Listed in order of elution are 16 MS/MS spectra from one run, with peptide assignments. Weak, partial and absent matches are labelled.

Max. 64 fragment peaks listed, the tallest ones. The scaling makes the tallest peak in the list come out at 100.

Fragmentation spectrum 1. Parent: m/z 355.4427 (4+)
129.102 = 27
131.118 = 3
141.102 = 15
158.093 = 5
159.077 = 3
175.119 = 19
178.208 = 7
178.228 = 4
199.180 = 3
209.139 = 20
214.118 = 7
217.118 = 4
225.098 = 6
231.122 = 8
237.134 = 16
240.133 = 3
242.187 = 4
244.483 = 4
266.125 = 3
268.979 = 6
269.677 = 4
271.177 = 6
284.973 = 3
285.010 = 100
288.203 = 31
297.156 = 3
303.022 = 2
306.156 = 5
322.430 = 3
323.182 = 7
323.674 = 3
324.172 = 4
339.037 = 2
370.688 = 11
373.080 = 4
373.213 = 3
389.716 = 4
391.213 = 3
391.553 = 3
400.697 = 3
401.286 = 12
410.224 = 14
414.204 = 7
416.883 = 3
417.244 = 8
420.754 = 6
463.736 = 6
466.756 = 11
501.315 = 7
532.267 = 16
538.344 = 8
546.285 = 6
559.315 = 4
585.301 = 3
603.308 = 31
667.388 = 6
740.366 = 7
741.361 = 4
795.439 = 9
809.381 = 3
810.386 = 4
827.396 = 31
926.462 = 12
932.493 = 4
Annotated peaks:
- y1+, 175.12
- y2+, 288.20
- y3+, 417.24
- y4+, 546.29
- y5+, 603.31
- y6+, 740.37
- y6++, 370.69
- y7+, 827.40
- y7++, 414.20
- y8+, 926.46
- y8++, 463.74
- y9++, 532.27
- y1-NH3+, 158.09
- y2-NH3+, 271.18
- y5-H2O+, 585.30
- y7-H2O+, 809.38
Proposed peptides:
#1 LK(+114.04)HVSHGEELR 99%

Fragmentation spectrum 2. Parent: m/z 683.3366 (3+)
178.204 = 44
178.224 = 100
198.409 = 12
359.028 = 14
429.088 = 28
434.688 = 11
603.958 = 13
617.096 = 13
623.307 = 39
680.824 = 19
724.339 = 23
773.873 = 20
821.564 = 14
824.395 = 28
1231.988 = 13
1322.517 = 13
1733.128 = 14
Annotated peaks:
- y12++, 680.82
- y13++, 724.34
- y14++, 773.87
- y15++, 824.40
Proposed peptides:
#1 TGK(+114.04)TVSPQSNSSRPTC(+57.02)AR 60%

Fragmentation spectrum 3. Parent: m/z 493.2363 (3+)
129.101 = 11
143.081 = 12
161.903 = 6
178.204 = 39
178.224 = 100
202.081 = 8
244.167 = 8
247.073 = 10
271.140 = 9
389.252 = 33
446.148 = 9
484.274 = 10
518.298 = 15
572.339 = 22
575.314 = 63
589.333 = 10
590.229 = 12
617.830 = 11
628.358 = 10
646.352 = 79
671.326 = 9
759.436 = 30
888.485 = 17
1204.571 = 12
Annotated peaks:
- y2+, 389.25
- y3+, 518.30
- y4+, 575.31
- y5+, 646.35
- y6+, 759.44
- y7+, 888.49
- y10+, 1204.57
- b2+, 143.08
- b6+, 590.23
- y1-H2O+, 129.10
- internal NS, 202.08
- internal MD, 247.07
Proposed peptides:
#1 AAMDNSEIAGEK(+114.04)K 95%

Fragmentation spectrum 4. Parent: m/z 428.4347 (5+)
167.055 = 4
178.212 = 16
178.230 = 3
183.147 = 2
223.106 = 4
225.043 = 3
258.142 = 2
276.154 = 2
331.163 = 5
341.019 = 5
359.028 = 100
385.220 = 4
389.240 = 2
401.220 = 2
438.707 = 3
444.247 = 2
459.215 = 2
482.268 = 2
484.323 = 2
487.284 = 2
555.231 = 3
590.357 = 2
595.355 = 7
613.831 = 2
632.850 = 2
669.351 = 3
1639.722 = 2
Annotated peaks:
- y3+, 385.22
- y5+, 595.36
- b3+, 331.16
- b4+, 444.25
Proposed peptides:
#1 KSDLDTSKPLSEK(+114.04)PITHK 30%
#2 KSDLDTSK(+114.04)PLSEKPITHK 30%
Same sequence; the site is what is uncertain.

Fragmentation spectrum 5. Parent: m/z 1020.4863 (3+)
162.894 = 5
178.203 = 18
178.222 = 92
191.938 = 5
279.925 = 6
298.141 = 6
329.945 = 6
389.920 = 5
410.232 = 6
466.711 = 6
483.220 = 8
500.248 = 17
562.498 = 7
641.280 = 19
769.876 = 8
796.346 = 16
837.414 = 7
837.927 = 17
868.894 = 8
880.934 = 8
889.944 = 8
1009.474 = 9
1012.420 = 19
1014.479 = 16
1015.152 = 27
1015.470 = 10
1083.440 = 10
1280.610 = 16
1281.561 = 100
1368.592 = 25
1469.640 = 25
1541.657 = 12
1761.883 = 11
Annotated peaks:
- y8+, 796.35
- y10+, 1012.42
- y13+, 1281.56
- y13++, 641.28
- y14+, 1368.59
- y15+, 1469.64
- y26++, 1280.61
- b3+, 500.25
- b16++, 889.94
- b3-NH3+, 483.22
- b15-NH3++, 837.93
- b16-NH3+, 1761.88
- precursor-H2O+++, 1014.48
- internal PAE, 298.14
Proposed peptides:
#1 QEK(+114.04)PAEKPAETPVATSPTATDSTSGDSSR 90%

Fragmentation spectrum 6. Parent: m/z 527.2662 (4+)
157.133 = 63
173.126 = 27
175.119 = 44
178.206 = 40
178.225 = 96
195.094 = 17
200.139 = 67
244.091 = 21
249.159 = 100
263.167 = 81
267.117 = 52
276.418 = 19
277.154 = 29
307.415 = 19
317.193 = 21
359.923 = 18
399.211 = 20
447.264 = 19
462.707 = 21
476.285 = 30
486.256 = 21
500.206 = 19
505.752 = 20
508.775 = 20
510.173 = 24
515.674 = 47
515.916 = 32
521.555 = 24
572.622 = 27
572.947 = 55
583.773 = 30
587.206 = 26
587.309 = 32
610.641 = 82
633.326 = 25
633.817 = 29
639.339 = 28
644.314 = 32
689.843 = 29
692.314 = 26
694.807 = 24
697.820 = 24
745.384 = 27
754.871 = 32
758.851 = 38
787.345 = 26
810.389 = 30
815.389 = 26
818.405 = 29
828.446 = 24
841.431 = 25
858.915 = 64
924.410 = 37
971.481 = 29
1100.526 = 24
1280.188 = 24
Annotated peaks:
- y1+, 175.12
- y6+, 644.31
- y11++, 694.81
- y12++, 758.85
- y13++, 815.39
- y14++, 858.92
- y14+++, 572.95
- y15+++, 610.64
- b2+, 277.15
- y9-H2O++, 500.21
- b13-NH3++, 810.39
- a2+, 249.16
Proposed peptides:
#1 YLLSLKEK(+114.04)EEDSSGHTR 60%
#2 YLLSLK(+114.04)EKEEDSSGHTR 30%
Same sequence; the site is what is uncertain.

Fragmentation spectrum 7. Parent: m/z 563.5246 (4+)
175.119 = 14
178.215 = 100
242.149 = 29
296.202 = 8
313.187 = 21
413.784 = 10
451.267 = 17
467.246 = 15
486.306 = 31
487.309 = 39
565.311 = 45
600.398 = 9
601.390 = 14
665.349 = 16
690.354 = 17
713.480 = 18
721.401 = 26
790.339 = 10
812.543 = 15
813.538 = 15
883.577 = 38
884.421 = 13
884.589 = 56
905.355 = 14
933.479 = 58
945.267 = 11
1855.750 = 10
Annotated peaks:
- y1+, 175.12
- y3+, 451.27
- y4+, 565.31
- y6+, 721.40
- y8+, 933.48
- y8++, 467.25
- y11++, 665.35
- b7-H2O+, 790.34
- b8-NH3+, 905.36
Proposed peptides:
#1 QDGESYKNPGK(+114.04)PDGVNYIR 80%
#2 QDGESYK(+114.04)NPGKPDGVNYIR 10%
Same sequence; the site is what is uncertain.

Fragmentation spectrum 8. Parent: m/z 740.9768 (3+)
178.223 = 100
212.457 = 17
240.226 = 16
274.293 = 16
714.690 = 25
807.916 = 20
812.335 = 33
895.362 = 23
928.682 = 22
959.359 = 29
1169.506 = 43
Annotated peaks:
- y6+, 812.34
- y7+, 959.36
- y9+, 1169.51
Proposed peptides:
#1 ETMC(+57.02)SSK(+114.04)NPIM(+15.99)SQC(+57.02)FDR 60%

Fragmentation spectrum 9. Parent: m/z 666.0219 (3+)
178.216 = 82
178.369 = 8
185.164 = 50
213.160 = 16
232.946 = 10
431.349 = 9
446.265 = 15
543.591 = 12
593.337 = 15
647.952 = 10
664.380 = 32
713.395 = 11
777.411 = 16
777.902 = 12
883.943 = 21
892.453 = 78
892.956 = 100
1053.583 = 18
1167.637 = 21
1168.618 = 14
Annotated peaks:
- y4+, 446.27
- y5+, 593.34
- y6+, 664.38
- y8+, 1053.58
- y9+, 1167.64
- y12++, 777.41
- y14++, 892.45
- b2+, 213.16
- y14-NH3++, 883.94
- a2+, 185.16
- y14++ M+1, 892.96
Proposed peptides:
#1 VITEEEKNFK(+114.04)AFASLR 65%
#2 VITEEEK(+114.04)NFKAFASLR 25%
Same sequence; the site is what is uncertain.

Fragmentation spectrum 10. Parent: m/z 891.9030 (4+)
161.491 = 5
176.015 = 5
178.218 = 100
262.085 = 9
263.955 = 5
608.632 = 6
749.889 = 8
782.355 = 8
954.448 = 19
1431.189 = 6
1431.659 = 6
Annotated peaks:
- y13++, 782.36
- y24++, 1431.19
- y24+++, 954.45
- b2+, 262.09
Proposed peptides:
#1 TC(+57.02)MDPVPSC(+57.02)GKVC(+57.02)GK(+114.04)PLPC(+57.02)GSLDFIHTC(+57.02)EK 30%
#2 TC(+57.02)MDPVPSC(+57.02)GK(+114.04)VC(+57.02)GKPLPC(+57.02)GSLDFIHTC(+57.02)EK 30%
Same sequence; the site is what is uncertain.

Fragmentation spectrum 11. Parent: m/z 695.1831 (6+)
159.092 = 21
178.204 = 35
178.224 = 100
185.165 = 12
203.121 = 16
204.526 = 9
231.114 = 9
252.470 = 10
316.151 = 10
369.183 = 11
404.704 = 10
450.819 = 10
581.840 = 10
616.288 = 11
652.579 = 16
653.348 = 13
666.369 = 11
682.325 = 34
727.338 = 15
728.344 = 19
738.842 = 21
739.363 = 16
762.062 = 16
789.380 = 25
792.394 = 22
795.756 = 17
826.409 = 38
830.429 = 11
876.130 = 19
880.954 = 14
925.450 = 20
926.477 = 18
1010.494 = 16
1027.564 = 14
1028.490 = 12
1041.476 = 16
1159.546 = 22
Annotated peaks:
- y12++, 682.33
- y13++, 738.84
- y14++, 789.38
- y22+++, 830.43
- b7+, 727.34
- b8+, 826.41
- b8-H2O++, 404.70
- W immonium, 159.09
Proposed peptides:
#1 RPGEEGTVMSLAGKYTLNNWLATVTLGQAGMHATYYHK 60%

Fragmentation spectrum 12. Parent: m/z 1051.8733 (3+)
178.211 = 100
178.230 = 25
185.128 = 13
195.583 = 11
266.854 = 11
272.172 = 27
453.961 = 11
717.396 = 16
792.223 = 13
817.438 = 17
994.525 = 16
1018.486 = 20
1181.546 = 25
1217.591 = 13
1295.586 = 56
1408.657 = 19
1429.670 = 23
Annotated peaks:
- y9+, 1018.49
- y10+, 1181.55
- y11+, 1295.59
- y12+, 1408.66
- b2+, 185.13
Proposed peptides:
#1 LAEPSQMLK(+114.04)HAVVNLINYQDDAELATR 60%

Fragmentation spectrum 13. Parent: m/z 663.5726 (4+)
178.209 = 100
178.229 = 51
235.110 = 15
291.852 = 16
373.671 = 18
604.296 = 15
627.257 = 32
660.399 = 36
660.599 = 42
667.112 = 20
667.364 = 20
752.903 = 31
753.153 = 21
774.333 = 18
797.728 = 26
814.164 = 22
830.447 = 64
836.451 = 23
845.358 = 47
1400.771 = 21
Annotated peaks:
- y13++, 830.45
- b5+, 627.26
- b6+, 774.33
- b7+, 845.36
Proposed peptides:
#1 HNIM(+15.99)DFAM(+15.99)PYFIQVMKEYLTK 55%

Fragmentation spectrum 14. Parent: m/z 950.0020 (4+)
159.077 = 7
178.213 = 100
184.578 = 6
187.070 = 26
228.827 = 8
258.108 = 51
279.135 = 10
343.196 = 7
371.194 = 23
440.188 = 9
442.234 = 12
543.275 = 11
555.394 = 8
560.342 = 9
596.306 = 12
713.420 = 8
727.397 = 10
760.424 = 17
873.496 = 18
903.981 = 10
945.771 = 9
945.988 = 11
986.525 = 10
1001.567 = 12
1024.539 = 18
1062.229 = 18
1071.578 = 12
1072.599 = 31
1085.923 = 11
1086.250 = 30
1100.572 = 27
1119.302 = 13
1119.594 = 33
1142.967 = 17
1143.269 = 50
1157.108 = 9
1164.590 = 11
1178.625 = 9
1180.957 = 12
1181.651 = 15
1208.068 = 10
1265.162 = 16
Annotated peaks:
- y6+, 560.34
- y8+, 760.42
- y9+, 873.50
- y10+, 1001.57
- y11+, 1072.60
- y20++, 1071.58
- y22++, 1164.59
- b2+, 187.07
- b3+, 258.11
- b4+, 371.19
- b5+, 442.23
- b6+, 543.28
- b8+, 727.40
- y4-NH3+, 343.20
- b7-H2O+, 596.31
- a2+, 159.08
Proposed peptides:
#1 DAALATALGDK(+114.04)KSLEGDLEDLKDQIAQLEASLAAAK 40%
#2 DAALATALGDKK(+114.04)SLEGDLEDLKDQIAQLEASLAAAK 35%
#3 DAALATALGDKKSLEGDLEDLK(+114.04)DQIAQLEASLAAAK 15%
Same sequence; the site is what is uncertain.

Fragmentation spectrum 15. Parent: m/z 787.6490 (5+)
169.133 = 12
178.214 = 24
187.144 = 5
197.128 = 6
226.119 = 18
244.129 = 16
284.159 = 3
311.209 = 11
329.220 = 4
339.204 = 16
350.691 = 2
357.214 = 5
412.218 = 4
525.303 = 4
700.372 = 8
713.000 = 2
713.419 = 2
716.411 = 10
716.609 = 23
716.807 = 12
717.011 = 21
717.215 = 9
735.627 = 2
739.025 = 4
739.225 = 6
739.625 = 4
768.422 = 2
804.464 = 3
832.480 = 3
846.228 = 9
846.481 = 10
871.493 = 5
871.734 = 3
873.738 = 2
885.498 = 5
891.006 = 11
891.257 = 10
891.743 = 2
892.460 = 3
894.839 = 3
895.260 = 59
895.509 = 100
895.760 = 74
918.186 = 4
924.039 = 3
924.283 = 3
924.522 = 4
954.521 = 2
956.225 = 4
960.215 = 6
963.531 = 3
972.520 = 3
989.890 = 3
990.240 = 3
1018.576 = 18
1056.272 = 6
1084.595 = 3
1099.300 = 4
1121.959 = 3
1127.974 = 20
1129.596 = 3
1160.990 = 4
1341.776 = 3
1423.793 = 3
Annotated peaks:
- y7+, 700.37
- y7++, 350.69
- y9+, 885.50
- y10+, 972.52
- y16++, 832.48
- y18++, 963.53
- y20++, 1084.60
- y23+++, 846.48
- y26+++, 918.19
- y29+++, 1018.58
- y30+++, 1056.27
- y32+++, 1127.97
- y33+++, 1160.99
- y35^5, 739.03
- b3+, 244.13
- b4+, 357.21
- b8+, 768.42
- y10-H2O+, 954.52
- b3-H2O+, 226.12
- b4-H2O+, 339.20
- a4+, 329.22
- internal PVS, 284.16
- internal PVSQ, 412.22
- internal PVSQI, 525.30
- y35^5 M+1, 739.23
Proposed peptides:
#1 AATIPVSQISTIAGSKLKEIFDKIHSLLSGKPVQSGGR 90%

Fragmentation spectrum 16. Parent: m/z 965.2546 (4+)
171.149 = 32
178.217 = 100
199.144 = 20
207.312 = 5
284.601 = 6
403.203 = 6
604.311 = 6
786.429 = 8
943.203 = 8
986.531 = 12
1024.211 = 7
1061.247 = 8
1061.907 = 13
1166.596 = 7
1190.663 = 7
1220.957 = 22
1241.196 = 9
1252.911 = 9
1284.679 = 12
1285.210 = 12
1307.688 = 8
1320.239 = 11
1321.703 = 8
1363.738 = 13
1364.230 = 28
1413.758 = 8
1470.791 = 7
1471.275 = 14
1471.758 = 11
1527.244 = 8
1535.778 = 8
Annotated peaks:
- y7+, 786.43
- y9+, 986.53
- y12+, 1307.69
- y20++, 1190.66
- y21++, 1241.20
- y22++, 1284.68
- y23++, 1320.24
- y24++, 1363.74
- y26++, 1470.79
- y28+++, 1061.25
- b2+, 199.14
- a2+, 171.15
- y24++ M+1, 1364.23
Proposed peptides:
#1 VVSEDFLQDVSASTK(+114.04)SLQELFLAHILSPWGAEVK 90%

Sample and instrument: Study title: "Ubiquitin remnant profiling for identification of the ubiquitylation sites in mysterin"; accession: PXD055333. The sample is from Homo sapiens. Sample conditions: strain: HEK293T; material: cells; genotype: mysterin RING finger and RZ finger mutant (H4014N/H4509A) overexpression; extract: K-ε-GG ubiquitin remnant peptide enrichment. The enzyme used for digestion was trypsin. Recorded with HCD fragmentation (instrument: Orbitrap Fusion Lumos).